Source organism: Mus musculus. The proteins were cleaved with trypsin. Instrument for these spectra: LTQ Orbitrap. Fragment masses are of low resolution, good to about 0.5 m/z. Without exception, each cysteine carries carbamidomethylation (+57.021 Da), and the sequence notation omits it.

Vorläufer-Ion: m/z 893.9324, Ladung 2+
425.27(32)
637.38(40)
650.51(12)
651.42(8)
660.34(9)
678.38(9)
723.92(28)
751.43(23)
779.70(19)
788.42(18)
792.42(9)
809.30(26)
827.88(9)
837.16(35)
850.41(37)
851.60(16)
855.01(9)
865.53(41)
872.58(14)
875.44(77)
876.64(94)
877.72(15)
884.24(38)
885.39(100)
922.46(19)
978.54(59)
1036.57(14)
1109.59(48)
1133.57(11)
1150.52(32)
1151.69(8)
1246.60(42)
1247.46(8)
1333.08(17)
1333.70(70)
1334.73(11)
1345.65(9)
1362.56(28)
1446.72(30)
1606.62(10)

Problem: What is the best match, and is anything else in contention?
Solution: NPEISHMLNNPDIMR[Label:13C(6)] - 99%

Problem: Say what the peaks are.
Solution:
y11 1333.70
y8 978.54
y9 1109.59
y10 1246.60
y7 865.53
y5 637.38
y14++ 837.16
y3 425.27
b10 1150.52
y12 1446.72
y12++ 723.92
b12 1362.56
b7 809.30
y6 751.43
b8 922.46
y13++ 788.42
b9 1036.57
y11 isotope 1334.73
b10-NH3 1133.57
b14 1606.62
b6-H2O 660.34
b12-NH3 1345.65
y14-H2O++ 827.88
b7-NH3 792.42
b6 678.38
b10 isotope 1151.69

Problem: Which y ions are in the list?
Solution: y3, y5, y6, y7, y8, y9, y10, y11, y12, y13 and y14.

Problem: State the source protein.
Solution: Ubiquilin-1 (Ubqln1, Q8R317), residues 213 to 227.

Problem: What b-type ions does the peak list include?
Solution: b6, b7, b8, b9, b10, b12 and b14.

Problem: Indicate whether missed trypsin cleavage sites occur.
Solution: Missed cleavages: none.